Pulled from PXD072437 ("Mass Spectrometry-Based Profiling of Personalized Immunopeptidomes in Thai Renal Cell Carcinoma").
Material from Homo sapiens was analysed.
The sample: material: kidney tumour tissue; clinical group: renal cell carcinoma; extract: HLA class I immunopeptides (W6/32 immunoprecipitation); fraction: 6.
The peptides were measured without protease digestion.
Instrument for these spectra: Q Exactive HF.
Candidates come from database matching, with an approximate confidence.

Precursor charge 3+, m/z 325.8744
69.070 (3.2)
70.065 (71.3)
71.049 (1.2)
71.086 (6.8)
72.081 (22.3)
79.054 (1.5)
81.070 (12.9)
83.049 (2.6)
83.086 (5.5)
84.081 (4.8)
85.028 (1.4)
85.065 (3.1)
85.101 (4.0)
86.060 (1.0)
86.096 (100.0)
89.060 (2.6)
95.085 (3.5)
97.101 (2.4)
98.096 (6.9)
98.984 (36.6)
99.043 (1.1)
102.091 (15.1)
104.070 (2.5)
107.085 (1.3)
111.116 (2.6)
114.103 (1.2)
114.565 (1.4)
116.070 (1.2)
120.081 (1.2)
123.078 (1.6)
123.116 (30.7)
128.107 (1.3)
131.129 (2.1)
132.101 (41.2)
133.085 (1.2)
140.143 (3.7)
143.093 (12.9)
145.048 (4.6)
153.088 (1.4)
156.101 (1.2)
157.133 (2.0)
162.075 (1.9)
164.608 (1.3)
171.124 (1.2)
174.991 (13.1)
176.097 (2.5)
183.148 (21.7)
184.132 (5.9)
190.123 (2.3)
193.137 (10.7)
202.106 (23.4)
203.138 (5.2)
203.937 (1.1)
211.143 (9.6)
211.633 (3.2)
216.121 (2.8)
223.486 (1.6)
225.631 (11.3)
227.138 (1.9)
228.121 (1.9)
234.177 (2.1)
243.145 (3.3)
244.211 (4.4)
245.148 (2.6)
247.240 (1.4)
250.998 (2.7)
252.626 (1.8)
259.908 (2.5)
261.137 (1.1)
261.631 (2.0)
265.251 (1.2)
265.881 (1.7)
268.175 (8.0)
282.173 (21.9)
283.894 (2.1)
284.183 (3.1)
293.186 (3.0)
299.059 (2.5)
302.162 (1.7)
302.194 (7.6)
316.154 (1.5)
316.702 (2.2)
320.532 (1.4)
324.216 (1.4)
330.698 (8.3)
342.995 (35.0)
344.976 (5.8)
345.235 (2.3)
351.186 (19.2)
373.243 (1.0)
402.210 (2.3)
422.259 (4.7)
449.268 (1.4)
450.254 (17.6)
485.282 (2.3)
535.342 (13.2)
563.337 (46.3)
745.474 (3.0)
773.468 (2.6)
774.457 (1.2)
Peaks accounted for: 132.10: y1 +L | 203.14: y2 +A | 351.19: b3 +RGH | 176.10: b3^2+ | 450.25: b4 +V | 225.63: b4^2+ | 563.34: b5 +L | 282.17: b5^2+ | 330.70: b6^2+ +P | 773.47: b7 +L | 422.26: a4 | 535.34: a5 | 745.47: a7 | 183.15: int. LP-CO | 211.14: int. LP | 70.07: immonium P | 72.08: immonium V | 86.10: immonium L/I
Candidates, best first:
* RGHVLPLAL (99%)
Mods: none; Monoisotopic mass: 974.6025 Da; Intensity explained: 53%; From protein: Pumilio homolog 2 (PUM2, Q8TB72); Location: 800-808; Protein's organism: Homo sapiens; Order not shown by the fragments: R1-H3